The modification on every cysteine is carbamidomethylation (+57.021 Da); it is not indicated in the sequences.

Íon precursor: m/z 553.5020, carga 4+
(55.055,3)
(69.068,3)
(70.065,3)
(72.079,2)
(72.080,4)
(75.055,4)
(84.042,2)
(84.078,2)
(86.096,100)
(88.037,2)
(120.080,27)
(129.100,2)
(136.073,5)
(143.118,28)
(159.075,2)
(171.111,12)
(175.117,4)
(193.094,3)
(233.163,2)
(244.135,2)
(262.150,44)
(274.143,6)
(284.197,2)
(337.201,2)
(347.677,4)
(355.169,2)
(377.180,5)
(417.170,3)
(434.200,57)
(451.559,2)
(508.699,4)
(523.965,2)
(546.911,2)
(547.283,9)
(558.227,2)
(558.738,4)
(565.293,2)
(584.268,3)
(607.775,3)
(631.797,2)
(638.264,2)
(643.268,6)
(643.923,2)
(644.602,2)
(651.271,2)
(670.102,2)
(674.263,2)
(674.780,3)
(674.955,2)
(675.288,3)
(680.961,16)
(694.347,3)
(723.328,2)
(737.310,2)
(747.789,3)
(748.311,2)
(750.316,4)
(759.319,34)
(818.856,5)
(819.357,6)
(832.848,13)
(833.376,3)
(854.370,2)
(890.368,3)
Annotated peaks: 175.117 = y1 +R; 262.150 = y2 +S; 377.180 = y3 +D; 434.200 = y4 +G; 547.283 = y5 +I; 274.143 = y5++; 694.347 = y6 +F; 347.677 = y6++; 674.780 = y12++; 854.370 = y15++ +TEE; 171.111 = b2 +GI; 284.197 = b3 +L; 244.135 = y2-H2O; 417.170 = y4-NH3; 143.118 = a2; 72.080 = immonium V; 86.096 = immonium L/I; 88.037 = immonium D; 120.080 = immonium F; 136.073 = immonium Y
Best match: GILGYTEEDVVSTDFIGDSR with a calcium ion in place of two protons (+37.947 Da); the site is not settled (probable, 90%)

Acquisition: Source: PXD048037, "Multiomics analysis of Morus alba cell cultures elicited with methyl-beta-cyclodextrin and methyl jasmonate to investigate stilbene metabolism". Species of origin: Morus alba. Sample conditions: material: suspension culture cells; extract: total protein, phenol extraction, tryptic digest. The peptides result from digestion with trypsin. MS2 spectra: CID, acquired on 6550 iFunnel Q-TOF LC/MS.